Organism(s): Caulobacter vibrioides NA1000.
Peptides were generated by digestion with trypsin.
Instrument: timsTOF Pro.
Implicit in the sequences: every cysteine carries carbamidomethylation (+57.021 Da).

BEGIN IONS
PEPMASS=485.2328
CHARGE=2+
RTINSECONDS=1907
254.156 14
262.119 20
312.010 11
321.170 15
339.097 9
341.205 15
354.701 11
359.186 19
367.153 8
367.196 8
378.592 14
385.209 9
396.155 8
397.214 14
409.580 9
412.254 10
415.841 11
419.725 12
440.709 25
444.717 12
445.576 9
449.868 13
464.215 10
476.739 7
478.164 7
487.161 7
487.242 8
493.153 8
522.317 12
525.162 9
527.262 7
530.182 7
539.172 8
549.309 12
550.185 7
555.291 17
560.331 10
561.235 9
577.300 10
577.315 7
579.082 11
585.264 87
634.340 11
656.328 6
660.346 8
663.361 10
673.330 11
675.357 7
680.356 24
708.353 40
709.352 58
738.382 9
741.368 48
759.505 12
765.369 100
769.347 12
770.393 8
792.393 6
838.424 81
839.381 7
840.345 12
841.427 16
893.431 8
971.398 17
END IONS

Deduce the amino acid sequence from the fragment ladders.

With a charge of 2+, the precursor at m/z 485.2328 amounts to 968.451 Da as a neutral molecule.

y series, read from the C-terminus, starting from water plus a proton (19.018):
y2 262.119: +243.101 = possibly D + Q, or E + N, or G + W (order not shown)
y? 585.264: +323.145 = possibly H + W (order not shown)
y? 741.368: +156.104 = R
y? 838.424: +97.056 = P
MH+ - last y ion: 131.03 = M

From the N-terminus, the b series, with one proton (1.007) as its origin:
b? 385.209: +384.202 = a stretch of undetermined residues
b? 708.353: +323.144 = possibly H + W (order not shown)
b? 765.369: +57.016 = G
What remains between the final b ion and the whole peptide (MH+, less water)? 186.08 = W

Sequence with mass gaps: MPR[323.144 Da]GW.

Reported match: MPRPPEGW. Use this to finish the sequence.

PPE weighs 323.148, for the gap of 323.144.
Total: 968.454 Da calculated, 968.451 Da from the precursor.

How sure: very strong
Marked peaks: 262.119 (y2); 367.196 (b3-H2O); 385.209 (b3); 585.264 (y5); 680.356 (a6); 708.353 (b6); 741.368 (y6); 765.369 (b7); 838.424 (y7)